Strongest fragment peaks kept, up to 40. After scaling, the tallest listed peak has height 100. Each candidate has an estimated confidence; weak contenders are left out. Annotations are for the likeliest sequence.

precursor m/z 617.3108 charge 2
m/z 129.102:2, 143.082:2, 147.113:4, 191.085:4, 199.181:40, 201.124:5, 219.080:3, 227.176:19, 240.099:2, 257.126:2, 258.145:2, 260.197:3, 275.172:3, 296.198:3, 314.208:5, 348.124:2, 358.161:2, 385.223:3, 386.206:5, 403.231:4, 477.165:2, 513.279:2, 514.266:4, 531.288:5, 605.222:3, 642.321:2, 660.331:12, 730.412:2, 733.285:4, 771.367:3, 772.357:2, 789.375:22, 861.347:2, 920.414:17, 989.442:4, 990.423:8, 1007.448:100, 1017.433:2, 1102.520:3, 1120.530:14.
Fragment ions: y1 +K (147.11) | y2 +Q (275.17) | y3 +Q (403.23) | y4 +Q (531.29) | y5 +E (660.33) | y6 +E (789.38) | y7 +M (920.41) | y8 +S (1007.45) | y9 +L (1120.53) | b2 +IL (227.18) | b3 +S (314.21) | y1-H2O (129.10) | y2-NH3 (258.15) | y3-H2O (385.22) | y3-NH3 (386.21) | y4-H2O (513.28) | y4-NH3 (514.27) | y5-H2O (642.32) | y6-H2O (771.37) | y8-H2O (989.44) | y8-NH3 (990.42) | y9-H2O (1102.52) | b3-H2O (296.20) | a2 (199.18) | int. SM-CO (191.09) | int. LS (201.12) | int. SM (219.08) | int. QQ (257.13) | int. SME (348.12) | int. SMEE (477.17)
Top hit: ILSMEEQQQK
Estimated probability: 0.99
Formula: C51H88N14O19S | Precursor error: -0.0 ppm | Share of listed intensity explained: 93% | Order not fixed by the main ion series: none

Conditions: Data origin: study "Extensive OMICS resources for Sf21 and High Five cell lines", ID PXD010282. Species listed for the study: Spodoptera frugiperda and Trichoplusia ni. Digestion enzyme: trypsin. Peaks come from MaxQuant's processed lists, in which most multiply charged fragments are given as 1+.